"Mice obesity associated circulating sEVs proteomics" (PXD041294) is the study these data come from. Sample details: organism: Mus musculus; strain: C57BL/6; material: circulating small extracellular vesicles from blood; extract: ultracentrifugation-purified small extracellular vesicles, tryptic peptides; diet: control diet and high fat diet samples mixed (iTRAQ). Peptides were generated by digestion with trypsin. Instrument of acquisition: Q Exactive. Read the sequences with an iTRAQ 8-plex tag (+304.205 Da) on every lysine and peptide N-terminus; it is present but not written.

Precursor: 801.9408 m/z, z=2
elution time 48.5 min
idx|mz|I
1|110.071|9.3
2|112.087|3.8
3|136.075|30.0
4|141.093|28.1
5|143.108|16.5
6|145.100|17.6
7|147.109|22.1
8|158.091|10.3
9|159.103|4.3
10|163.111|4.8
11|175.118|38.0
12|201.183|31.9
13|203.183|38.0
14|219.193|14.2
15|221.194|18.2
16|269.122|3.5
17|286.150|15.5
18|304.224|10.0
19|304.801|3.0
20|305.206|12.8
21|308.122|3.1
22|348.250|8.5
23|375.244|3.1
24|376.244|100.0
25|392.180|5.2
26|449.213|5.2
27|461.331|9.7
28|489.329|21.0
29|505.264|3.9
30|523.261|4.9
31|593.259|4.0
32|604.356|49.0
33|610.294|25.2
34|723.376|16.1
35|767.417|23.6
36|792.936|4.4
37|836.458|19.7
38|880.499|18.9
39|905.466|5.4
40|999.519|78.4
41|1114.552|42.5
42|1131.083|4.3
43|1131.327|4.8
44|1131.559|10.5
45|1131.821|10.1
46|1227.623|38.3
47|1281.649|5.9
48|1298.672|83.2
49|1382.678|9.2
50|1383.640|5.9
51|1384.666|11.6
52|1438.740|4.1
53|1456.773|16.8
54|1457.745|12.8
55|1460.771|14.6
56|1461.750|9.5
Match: AIN[Deamidated]YLISGYQR, probability 0.99
PTMs: deamidation on N3; Theoretical neutral mass: 1601.8720 Da; Bonds covered: 8 of 10; Order not shown by the fragments: G8-Q10
Ion assignments: 112.087: imm R-NH3, 136.075: imm Y, 158.091: y1-NH3, 175.118: y1, 286.150: y2-NH3, 308.122: internal SGY, 348.250: a1, 376.244: b1, 392.180: internal IN[Deamidated]Y, 449.213: y3-NH3, 461.331: a2, 489.329: b2, 505.264: internal IN[Deamidated]YL, 523.261: y4, 593.259: y5-NH3, 604.356: b3, 610.294: y5, 723.376: y6, 767.417: b4, 792.936: parent-H2O^2, 836.458: y7, 880.499: b5, 999.519: y8, 1114.552: y9, 1227.623: y10